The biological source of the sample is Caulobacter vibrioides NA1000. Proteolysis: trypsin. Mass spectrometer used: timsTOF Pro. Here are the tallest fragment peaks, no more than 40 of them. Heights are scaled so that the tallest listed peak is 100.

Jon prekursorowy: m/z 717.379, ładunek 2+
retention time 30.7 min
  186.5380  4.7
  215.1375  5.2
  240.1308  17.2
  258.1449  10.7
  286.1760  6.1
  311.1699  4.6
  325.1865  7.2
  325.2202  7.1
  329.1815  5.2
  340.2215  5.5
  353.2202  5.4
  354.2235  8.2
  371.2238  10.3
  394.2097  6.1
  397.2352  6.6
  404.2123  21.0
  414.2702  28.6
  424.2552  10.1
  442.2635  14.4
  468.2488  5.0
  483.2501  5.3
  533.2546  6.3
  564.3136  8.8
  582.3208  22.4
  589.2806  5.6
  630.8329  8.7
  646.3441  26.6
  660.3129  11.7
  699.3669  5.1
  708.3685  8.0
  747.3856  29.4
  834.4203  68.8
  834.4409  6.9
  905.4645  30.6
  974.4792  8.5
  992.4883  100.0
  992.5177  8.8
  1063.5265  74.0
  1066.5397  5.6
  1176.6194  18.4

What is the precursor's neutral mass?
1432.743 Da, where the mass equals 2 times (m/z − 1.00728).

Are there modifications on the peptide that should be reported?
Negative.

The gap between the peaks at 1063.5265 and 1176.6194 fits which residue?
A residue mass of 113.0841, that of leucine or isoleucine (L/I), matches the observed gap of 113.0929.

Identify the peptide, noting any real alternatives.
GVTLASASTLEAEGK (high)

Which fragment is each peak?
y_4+ at 404.2123, y_5+ at 533.2546, y_6+ at 646.3441, y_7+ at 747.3856, y_8+ at 834.4203, y_9+ at 905.4645, y_10+ at 992.4883, y_11+ at 1063.5265, y_12+ at 1176.6194, b_3+ at 258.1449, b_4+ at 371.2238, b_5+ at 442.2635, y_10-H2O+ at 974.4792, b_3-H2O+ at 240.1308, b_4-H2O+ at 353.2202, b_5-H2O+ at 424.2552, b_7-H2O+ at 582.3208, a_5+ at 414.2702, p-H2O++ at 708.3685, internal TL at 215.1375, internal TLA at 286.1760